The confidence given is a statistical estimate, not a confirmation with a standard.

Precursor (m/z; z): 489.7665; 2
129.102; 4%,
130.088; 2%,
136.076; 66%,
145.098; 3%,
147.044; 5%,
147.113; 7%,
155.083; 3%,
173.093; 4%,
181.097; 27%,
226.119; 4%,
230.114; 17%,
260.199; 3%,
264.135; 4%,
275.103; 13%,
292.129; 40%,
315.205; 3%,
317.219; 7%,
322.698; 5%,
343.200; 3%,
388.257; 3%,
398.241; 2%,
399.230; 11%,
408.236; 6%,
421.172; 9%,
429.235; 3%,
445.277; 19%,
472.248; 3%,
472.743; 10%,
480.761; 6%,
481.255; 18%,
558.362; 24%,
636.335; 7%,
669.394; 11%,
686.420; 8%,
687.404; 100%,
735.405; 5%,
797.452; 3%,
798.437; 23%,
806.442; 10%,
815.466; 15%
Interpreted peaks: 147.113: y1 +K, 260.199: y2 +L, 317.219: y3 +G, 388.257: y4 +A, 445.277: y5 +G, 558.362: y6 +L, 687.404: y7 +Q[Deamidated], 815.466: y8 +Q, 408.236: y8++, 292.129: b2 +YQ, 421.172: b3 +Q[Deamidated], 129.102: y1-H2O, 130.088: y1-NH3, 798.437: y8-NH3, 275.103: b2-NH3, 264.135: a2, 480.761: p-H2O++, 481.255: p-NH3++, 136.076: imm(Y)
Proposed peptide: YQQ[Deamidated]LGAGLK - 99%
Calculated mass: 977.5182 Da | Precursor mass error: +0.3 ppm | Share of listed intensity explained: 72% | Bond coverage: 8 of 8 | Protein: BMP/retinoic acid-inducible neural-specific protein 2 (BRINP2, Q9C0B6)

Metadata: Derived from Homo sapiens. enzyme=trypsin. Which fragmentation method? HCD.